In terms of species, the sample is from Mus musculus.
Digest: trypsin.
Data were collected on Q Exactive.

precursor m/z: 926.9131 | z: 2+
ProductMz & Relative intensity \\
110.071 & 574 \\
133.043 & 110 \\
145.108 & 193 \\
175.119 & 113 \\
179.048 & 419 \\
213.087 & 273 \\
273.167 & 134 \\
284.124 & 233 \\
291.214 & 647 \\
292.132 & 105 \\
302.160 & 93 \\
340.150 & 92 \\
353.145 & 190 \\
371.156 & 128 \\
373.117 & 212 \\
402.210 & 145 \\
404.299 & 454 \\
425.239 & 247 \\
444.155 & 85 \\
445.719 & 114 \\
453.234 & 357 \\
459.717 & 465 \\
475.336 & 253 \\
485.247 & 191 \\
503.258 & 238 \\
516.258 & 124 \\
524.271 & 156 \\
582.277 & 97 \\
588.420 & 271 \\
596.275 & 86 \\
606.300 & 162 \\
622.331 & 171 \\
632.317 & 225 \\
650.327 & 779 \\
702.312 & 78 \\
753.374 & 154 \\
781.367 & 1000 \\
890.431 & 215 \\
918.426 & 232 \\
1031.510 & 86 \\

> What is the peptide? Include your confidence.
  (+144.10)-QETFMHLC(+57.02)PDASLC(+57.02) (99%)

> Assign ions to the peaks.
imm. H (110.071) | imm. C(cam) (133.043) | cleaved tag (145.108) | y1 (179.048) | int PD (213.087) | b1 (273.167) | int PDA (284.124) | y2 (292.132) | int PDAS (371.156) | int C(+57.02)PD (373.117) | b2 (402.210) | int C(+57.02)PDA (444.155) | b3-H2O (485.247) | b3 (503.258) | b7++ (516.258) | b8++ (596.275) | a4 (622.331) | b4-H2O (632.317) | b4 (650.327) | b10++ (702.312) | a5 (753.374) | b5 (781.367) | a6 (890.431) | b6 (918.426) | b7 (1031.510)

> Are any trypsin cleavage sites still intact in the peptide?
None present.

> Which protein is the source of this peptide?
Beta-defensin 25 (Defb25, Q30KN8), residues 41 to 54.